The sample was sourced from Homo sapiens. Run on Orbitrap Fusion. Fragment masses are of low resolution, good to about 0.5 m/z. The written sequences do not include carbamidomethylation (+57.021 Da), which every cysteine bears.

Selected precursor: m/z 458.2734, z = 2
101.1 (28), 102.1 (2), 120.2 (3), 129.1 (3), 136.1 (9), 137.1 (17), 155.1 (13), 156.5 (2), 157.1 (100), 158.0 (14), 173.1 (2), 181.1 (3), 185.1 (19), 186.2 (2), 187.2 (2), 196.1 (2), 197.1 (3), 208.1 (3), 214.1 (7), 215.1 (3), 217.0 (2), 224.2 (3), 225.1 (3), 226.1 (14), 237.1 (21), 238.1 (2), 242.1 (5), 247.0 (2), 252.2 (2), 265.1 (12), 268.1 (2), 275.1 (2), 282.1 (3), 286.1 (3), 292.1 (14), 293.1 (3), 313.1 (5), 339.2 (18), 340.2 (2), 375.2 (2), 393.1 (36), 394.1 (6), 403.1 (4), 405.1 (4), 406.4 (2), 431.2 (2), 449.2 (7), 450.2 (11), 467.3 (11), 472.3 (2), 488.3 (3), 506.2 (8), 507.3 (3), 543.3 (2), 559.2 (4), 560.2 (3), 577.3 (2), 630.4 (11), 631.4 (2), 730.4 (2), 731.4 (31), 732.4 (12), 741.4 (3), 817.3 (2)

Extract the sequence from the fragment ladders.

A neutral mass of 914.532 Da follows from the precursor at m/z 458.2734 with charge 2+.

y series, read from the C-terminus, beginning at water plus a proton (19.018):
y 155.1: +136.1 = an unassigned stretch
y 226.1: +71.0 = A
y 339.2: +113.1 = L/I
y 467.3: +128.1 = K/Q
y 630.4: +163.1 = Y
y 731.4: +101.0 = T
MH+ exceeds the last y ion by 184.1, corresponding to a gap consistent with A + L/I, or P + S

b ladder as read from the N-terminus, with a proton (1.007) as the base:
b2 185.1: +184.1 = a gap consistent with A + L/I, or P + S
b3 286.1: +101.0 = T
b5 577.3: +291.2 = a gap consistent with C(+57.02) + M, or K/Q + Y
Beyond the last b ion, up to the whole peptide (MH+, less water): 320.2 = tentatively C(+57.02) + C(+57.02)

Combined: [184.1 Da]TY(K/Q)LA[136.1 Da]. These steps give only the mass of each gap. L stands for leucine or isoleucine, which have the same mass.

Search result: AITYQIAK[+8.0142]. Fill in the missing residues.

AI weighs 184.121, for the gap of 184.1.
K[+8.0142] weighs 136.109, for the gap of 136.1.
Its calculated mass is 914.532 Da, and the precursor gives 914.532.

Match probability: 99%
Explained peaks:
a2 157.1
y6 731.4
b2 185.1
y3 339.2
y1-H2O 137.1
y2 226.1
y1 155.1
y6 iso1 732.4
y5 630.4
y4 467.3
Imm-Y 136.1
b5-H2O 559.2
y2-H2O 208.1
b3 286.1
y5 iso1 631.4
b5 577.3
b3-H2O 268.1
b4-H2O 431.2